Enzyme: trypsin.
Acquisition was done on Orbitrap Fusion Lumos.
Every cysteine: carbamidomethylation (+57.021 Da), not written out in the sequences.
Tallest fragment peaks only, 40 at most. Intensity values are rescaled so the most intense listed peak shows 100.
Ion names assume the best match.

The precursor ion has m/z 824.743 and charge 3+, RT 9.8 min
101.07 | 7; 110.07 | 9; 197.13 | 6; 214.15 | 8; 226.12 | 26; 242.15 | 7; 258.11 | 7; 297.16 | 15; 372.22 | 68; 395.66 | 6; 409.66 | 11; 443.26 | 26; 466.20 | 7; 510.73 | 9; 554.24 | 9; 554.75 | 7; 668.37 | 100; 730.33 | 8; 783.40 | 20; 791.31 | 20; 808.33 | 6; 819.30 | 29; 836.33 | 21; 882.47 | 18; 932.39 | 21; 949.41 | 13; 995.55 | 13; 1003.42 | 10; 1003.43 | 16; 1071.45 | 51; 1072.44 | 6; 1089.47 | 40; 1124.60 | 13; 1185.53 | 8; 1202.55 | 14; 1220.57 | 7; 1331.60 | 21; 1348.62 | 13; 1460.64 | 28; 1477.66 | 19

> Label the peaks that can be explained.
  101.07 a1
  110.07 immonium H
  214.15 a2
  226.12 internal-PQ
  242.15 b2
  258.11 internal-QE
  297.16 internal-PQA
  372.22 y3
  409.66 b6-H2O 2+
  443.26 y4
  466.20 b7-H2O 2+
  510.73 b8 2+
  554.24 b9 2+
  668.37 y6
  730.33 b12-H2O 2+
  783.40 y7
  808.33 a6
  819.30 b6-NH3
  836.33 b6
  882.47 y8
  932.39 b7-NH3
  949.41 b7
  995.55 y9
  1003.42 b8-NH3
  1089.47 b9-H2O
  1124.60 y10
  1202.55 b10-H2O
  1220.57 b10
  1331.60 b11-NH3
  1348.62 b11
  1460.64 b12-NH3
  1477.66 b12

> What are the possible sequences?
QLHCCHLASLQELVDPQAPQK
Conf.: very strong, 99%